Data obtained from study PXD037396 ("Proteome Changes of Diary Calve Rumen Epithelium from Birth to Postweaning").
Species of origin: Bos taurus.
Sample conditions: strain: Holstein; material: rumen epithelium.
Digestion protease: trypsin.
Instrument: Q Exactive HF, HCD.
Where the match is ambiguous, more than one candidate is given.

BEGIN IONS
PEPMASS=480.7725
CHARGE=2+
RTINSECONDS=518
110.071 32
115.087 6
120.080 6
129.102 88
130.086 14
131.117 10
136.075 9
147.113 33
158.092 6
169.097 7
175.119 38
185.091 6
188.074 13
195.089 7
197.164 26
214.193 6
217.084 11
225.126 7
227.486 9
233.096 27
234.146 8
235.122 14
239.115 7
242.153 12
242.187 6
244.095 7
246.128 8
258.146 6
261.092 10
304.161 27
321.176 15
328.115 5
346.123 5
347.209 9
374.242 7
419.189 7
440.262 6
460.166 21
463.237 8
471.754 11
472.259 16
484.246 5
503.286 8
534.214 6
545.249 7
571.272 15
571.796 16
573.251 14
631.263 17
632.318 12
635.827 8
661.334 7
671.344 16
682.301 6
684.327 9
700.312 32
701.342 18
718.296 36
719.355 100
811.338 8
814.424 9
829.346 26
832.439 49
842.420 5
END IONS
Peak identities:
147.113: y1+
374.242: y3+
503.286: y4+
632.318: y5+
719.355: y6+
832.439: y7+
242.187: b2+
701.342: b6+
814.424: b7+
129.102: y1-H2O+
130.086: y1-NH3+
684.327: b6-NH3+
214.193: a2+
472.259: p-NH3++
328.115: int(SEE-H2O)
346.123: int(SEE)
460.166: int(SEEN)
Sequence: KISEENIK - 80% / KLGESGEIK - 15%